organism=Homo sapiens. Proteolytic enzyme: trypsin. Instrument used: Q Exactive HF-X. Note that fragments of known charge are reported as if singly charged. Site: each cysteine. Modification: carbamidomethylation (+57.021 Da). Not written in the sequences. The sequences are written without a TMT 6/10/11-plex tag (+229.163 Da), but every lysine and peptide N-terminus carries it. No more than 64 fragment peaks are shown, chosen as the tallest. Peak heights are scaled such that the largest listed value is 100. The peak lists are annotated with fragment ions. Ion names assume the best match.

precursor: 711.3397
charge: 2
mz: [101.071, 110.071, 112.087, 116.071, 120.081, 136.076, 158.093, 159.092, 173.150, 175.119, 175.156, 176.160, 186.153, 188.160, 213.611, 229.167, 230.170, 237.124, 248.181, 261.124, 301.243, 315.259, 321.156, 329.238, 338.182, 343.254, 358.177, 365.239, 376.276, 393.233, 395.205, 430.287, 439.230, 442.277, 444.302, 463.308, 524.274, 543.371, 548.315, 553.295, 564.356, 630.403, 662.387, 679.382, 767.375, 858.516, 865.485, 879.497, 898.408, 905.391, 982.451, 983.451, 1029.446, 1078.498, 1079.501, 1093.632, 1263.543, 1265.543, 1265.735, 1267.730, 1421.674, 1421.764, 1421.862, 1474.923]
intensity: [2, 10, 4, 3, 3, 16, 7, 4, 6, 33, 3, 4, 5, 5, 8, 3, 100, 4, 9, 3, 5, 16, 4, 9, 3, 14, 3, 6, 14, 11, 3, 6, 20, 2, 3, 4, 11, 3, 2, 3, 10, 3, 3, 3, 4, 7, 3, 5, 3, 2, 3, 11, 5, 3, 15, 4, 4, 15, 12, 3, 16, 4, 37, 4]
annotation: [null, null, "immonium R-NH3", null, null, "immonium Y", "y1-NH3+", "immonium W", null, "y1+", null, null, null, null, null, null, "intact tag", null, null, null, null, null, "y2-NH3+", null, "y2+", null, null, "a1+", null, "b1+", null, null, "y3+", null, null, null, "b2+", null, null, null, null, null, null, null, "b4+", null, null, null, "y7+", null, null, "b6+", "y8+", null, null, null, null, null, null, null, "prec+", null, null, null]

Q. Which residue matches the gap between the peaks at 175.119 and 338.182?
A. They sit 163.063 apart, and that matches tyrosine (Y) (residue mass 163.063).

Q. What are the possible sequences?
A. YMWGTDTYR
Posterior probability: 99%

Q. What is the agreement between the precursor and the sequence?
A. The error is 0.0 ppm relative to the theoretical m/z of 711.3397.